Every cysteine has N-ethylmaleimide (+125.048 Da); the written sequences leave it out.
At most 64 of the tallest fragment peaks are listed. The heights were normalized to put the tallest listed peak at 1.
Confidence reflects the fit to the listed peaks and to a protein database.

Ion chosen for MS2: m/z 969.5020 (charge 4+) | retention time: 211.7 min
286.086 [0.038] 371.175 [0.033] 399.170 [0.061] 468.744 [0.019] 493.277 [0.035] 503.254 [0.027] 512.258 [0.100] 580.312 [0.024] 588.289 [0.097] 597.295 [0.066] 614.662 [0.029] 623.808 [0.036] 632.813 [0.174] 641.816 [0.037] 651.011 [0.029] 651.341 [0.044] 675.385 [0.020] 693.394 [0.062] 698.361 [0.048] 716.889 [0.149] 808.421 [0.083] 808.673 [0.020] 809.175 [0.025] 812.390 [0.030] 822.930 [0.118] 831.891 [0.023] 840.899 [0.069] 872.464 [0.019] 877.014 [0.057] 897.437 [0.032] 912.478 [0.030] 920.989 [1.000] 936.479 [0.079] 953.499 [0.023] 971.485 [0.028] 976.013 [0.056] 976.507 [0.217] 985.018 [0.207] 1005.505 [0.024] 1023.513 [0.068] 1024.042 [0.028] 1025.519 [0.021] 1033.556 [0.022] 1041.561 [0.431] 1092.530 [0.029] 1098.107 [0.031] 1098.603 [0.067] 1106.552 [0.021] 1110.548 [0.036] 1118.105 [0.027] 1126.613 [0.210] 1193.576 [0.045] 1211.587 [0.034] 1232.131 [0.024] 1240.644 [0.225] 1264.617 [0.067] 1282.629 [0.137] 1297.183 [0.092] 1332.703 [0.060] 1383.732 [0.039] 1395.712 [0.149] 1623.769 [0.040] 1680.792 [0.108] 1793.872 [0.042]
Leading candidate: HILESLDQSSTALCGILQPVPDHLRPLYVYESR
Confidence: 99%
Lower-ranked matches: n/a
Mods: only the fixed ones; Elemental formula: C173H272N46O53S; Monoisotopic mass: 3873.9724 Da; Precursor error: +1.7 ppm; Backbone bonds with an ion: 18 of 32; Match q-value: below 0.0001; Order not fixed by the main ion series: H1-E4, P21-D22, H23-R33
Fragment annotation: 920.989 = y15++ | 1041.561 = y17++ | 1240.644 = y20++ | 976.507 = y16-NH3++ | 1126.613 = y19++ | 985.018 = y16++ | 632.813 = b12-H2O++ | 1395.712 = b13 | 716.889 = y11++ | 1282.629 = b12 | 822.930 = y13++ | 1680.792 = b15 | 512.258 = b9++ | 1297.183 = y21++ | 808.421 = b7 | 936.479 = b8 | 840.899 = b15++ | 1023.513 = b9 | 1098.603 = y18++ isotope | 1264.617 = b12-H2O | 597.295 = b11-H2O++ | 693.394 = b6 | 399.170 = int LCG | 1332.703 = y22++ | 976.013 = y16-H2O++ | 698.361 = b13++ | 1193.576 = b11-H2O | 1793.872 = b16 | 1623.769 = b14 | 286.086 = int CG | 641.816 = b12++ | 1110.548 = b10 | 493.277 = b4 | 1211.587 = b11 | 897.437 = b16++ | 1098.107 = y18++ | 912.478 = y15-NH3++ | 812.390 = b14++ | 1092.530 = b10-H2O | 503.254 = b9-H2O++ | 1118.105 = y19-NH3++ | 1232.131 = y20-NH3++ | 580.312 = b5 | 1005.505 = b9-H2O | 831.891 = b15-H2O++ | 675.385 = b6-H2O | 872.464 = y14++ | 468.744 = b8++

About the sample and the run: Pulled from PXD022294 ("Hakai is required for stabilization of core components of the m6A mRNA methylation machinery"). The sample analysed here came from Drosophila melanogaster. Recorded for this sample: strain: S2R+; material: cells; genotype: control knockdown (lacZ dsRNA). The proteins had been digested by trypsin. The peptide ions were fragmented by HCD; the mass spectrometer was Q Exactive Plus.